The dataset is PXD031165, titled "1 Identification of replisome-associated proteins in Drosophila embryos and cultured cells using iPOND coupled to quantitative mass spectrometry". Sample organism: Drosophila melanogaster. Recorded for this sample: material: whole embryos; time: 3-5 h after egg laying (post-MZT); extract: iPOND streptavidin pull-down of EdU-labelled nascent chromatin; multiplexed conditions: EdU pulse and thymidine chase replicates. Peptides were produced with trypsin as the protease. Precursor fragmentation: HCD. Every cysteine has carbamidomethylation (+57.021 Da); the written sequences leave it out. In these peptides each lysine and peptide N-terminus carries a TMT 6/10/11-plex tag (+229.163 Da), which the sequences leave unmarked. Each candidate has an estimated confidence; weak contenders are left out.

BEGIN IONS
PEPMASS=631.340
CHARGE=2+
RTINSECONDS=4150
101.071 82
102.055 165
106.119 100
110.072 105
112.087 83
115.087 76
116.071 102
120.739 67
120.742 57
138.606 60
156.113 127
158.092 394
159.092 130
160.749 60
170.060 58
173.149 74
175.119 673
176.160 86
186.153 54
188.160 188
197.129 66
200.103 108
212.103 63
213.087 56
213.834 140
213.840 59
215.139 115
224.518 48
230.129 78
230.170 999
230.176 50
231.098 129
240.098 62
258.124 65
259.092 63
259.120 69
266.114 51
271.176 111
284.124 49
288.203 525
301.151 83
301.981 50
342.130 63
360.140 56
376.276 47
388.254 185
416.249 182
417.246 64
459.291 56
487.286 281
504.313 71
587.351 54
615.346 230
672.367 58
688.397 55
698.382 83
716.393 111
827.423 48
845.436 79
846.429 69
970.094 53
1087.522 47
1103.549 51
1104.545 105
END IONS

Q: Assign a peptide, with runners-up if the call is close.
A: WAQTEELR
Probability: 99%
Could also be: -

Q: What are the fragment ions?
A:
* 175.12 = y1
* 288.20 = y2
* 417.25 = y3
* 846.43 = y7
* 416.25 = b1
* 487.29 = b2
* 615.35 = b3
* 716.39 = b4
* 845.44 = b5
* 158.09 = y1-NH3
* 271.18 = y2-NH3
* 698.38 = b4-H2O
* 827.42 = b5-H2O
* 388.25 = a1
* 459.29 = a2
* 587.35 = a3
* 688.40 = a4
* 200.10 = int. AQ
* 213.09 = int. TE-H2O
* 231.10 = int. TE
* 259.09 = int. EE
* 301.15 = int. AQT
* 342.13 = int. TEE-H2O
* 360.14 = int. TEE
* 101.07 = imm(Q)
* 102.06 = imm(E)
* 112.09 = imm(R-NH3)
* 159.09 = imm(W)
* 230.17 = whole tag

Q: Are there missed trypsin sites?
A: None were missed.

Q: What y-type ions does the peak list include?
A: y1, y2, y3 and y7.

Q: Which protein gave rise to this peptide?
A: Ribosome production factor 2 homolog (Non3, Q9VEB3), residues 149 to 156; it is shared, with other genes numbering 1.

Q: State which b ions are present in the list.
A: b1, b2, b3, b4 and b5.